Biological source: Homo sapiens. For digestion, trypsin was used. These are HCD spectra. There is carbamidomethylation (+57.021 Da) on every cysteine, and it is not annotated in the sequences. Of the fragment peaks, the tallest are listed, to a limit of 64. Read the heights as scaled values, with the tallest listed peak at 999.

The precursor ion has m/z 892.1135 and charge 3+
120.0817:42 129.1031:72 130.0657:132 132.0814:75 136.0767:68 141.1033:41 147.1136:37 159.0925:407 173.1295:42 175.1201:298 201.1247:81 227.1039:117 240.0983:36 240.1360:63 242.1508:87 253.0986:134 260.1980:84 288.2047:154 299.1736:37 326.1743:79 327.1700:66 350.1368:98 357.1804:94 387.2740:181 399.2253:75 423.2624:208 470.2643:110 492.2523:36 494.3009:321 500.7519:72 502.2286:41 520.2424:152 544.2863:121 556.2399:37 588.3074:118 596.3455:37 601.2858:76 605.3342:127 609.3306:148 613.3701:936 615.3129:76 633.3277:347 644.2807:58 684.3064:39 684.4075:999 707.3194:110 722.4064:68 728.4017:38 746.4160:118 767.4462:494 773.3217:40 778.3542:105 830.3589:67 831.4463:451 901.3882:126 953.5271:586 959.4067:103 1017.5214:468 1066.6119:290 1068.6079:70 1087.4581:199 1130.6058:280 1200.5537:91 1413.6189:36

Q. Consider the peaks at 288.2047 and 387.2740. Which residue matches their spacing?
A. Between the peaks lies a gap of 99.0693, matching valine (V), for which the residue mass is 99.0684.

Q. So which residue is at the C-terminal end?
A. Arginine, i.e. R.

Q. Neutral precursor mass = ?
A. First m/z − 1.00728, then × 3: 2673.319 Da.

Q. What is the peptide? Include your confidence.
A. WSGSHQFEQLSGSILWM[Oxidation]APEVIR
Conf.: near certain, 99%

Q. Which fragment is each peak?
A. y1+ (175.1201); y2+ (288.2047); y3+ (387.2740); y5+ (613.3701); y6+ (684.4075); y7+ (831.4463); y8+ (1017.5214); y9+ (1130.6058); b7+ (830.3589); b8+ (959.4067); b9+ (1087.4581); b10+ (1200.5537); y5-NH3+ (596.3455); y7-CH4SO+ (767.4462); y8-CH4SO+ (953.5271); y8-NH3++ (500.7519); y9-CH4SO+ (1066.6119); b13-H2O+ (1413.6189); b13-H2O++ (707.3194); int. LS-CO (173.1295); int. LS (201.1247); int. PE (227.1039); int. QL (242.1508); int. PEV (326.1743); immonium F (120.0817); immonium W (159.0925)

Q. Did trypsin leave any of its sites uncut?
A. None.

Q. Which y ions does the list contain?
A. y1, y2, y3, y5, y6, y7, y8 and y9.